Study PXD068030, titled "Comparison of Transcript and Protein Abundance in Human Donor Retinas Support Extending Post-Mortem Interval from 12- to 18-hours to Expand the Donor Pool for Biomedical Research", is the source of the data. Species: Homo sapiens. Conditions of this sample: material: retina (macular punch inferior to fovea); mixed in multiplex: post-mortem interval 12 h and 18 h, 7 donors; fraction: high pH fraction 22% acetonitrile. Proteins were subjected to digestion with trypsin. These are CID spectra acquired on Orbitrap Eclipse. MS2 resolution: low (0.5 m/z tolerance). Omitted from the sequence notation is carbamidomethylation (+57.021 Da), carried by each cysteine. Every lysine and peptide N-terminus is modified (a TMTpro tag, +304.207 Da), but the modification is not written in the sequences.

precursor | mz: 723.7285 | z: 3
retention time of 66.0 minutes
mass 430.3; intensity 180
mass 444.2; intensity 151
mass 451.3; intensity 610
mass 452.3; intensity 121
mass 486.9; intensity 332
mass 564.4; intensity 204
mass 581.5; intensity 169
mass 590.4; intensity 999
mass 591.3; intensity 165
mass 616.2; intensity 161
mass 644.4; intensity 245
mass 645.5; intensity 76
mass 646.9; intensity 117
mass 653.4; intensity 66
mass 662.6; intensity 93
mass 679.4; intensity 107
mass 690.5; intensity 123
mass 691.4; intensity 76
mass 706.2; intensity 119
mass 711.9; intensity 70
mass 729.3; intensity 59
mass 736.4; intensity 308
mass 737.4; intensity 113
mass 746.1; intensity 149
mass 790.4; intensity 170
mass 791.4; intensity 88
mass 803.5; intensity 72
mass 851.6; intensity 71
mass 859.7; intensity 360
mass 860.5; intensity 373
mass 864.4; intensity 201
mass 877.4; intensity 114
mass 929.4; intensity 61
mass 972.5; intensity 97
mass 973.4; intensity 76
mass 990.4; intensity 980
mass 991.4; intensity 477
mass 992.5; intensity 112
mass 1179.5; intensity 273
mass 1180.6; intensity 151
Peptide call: AEADVSLPSMQGDLK
Posterior probability: 99%
Runners-up: -
Mods: only the fixed ones
Monoisotopic mass: 2168.1644 Da
Precursor error: -0.3 ppm
Matched intensity: 79%
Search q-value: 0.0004
Organism: Homo sapiens
Residues whose order the peaks leave open: A1-V5, P8-M10
Peak annotations: y1 = 451.3 | y2 = 564.4 | y3 = 679.4 | y4 = 736.4 | y5 = 864.4 | y8 = 1179.5 | y8++ = 590.4 | y9++ = 646.9 | y10++ = 690.5 | b5 = 790.4 | b6 = 877.4 | b7 = 990.4 | b10++ = 653.4 | b12++ = 746.1 | b13++ = 803.5 | b14++ = 859.7 | y8-H2O++ = 581.5 | b7-H2O = 972.5 | b7-H2O++ = 486.9 | b10-H2O++ = 644.4 | y1 13C = 452.3 | y4 13C = 737.4 | b5 13C = 791.4 | b7-H2O 13C = 973.4 | b7 13C = 991.4 | y8 13C = 1180.6